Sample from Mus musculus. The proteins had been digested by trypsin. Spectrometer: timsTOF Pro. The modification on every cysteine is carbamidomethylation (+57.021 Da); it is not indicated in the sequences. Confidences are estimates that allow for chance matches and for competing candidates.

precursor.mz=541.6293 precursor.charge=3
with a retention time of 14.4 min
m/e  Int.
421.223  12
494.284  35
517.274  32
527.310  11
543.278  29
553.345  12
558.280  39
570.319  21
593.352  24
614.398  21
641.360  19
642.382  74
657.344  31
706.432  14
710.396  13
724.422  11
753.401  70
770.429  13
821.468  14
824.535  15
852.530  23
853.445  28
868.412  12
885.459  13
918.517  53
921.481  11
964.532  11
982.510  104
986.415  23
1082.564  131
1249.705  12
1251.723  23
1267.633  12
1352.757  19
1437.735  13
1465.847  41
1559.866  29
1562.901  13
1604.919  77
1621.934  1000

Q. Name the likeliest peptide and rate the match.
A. KQVEGVPDLVHVM(ox)R (prob. 99%)

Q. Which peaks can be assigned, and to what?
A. 421.22: y3 | 494.28: y4-CH4SO | 558.28: y4 | 593.35: y5-CH4SO | 641.36: b6 | 657.34: y5 | 706.43: y6-CH4SO | 753.40: y6-NH3 | 770.43: y6 | 853.45: b8 | 885.46: y7 | 918.52: y8-CH4SO | 982.51: y8 | 1267.63: y11
Another precursor seems to contribute: RLTISAPLPRPTSGR (3+), giving 517.27: y5 | 852.53: b8 | 1352.76: y13 | 1465.85: y14